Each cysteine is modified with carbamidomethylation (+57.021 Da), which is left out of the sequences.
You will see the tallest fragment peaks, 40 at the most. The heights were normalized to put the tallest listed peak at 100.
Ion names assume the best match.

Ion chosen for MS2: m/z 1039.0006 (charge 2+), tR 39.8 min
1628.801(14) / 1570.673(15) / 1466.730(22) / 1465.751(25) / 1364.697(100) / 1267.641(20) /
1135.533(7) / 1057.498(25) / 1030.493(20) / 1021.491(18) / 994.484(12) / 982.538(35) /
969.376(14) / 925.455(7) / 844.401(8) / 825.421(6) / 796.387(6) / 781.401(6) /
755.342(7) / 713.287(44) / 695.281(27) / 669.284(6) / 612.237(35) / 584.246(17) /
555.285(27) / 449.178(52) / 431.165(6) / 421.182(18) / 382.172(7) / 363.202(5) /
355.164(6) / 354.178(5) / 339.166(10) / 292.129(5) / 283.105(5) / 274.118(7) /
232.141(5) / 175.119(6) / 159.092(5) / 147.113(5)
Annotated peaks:
175.119 → y1
232.141 → y2
292.129 → int. YQ
421.182 → a4
431.165 → b4-H2O
449.178 → b4
555.285 → y5
584.246 → a5
612.237 → b5
695.281 → b6-H2O
713.287 → b6
1030.493 → p-NH3^2
1057.498 → y9
1267.641 → y11
1364.697 → y12
1465.751 → y13
1628.801 → y14
Best candidate: [Formyl]-EGPHYTPPIPNYQPPEGR (confidence 40%) or something else (confidence 60%)
Measured neutral mass: 2075.987 Da

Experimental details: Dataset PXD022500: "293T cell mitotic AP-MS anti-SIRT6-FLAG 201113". Species: Homo sapiens. Recorded for this sample: strain: HEK293T; material: cells; treatment: paclitaxel (mitotic arrest); time: mitosis; medium: DMEM with 10% fetal bovine serum; extract: anti-FLAG immunoprecipitation, in-gel digest. Proteins were digested with trypsin. The peptide ions were fragmented by HCD; the mass spectrometer was Q Exactive HF.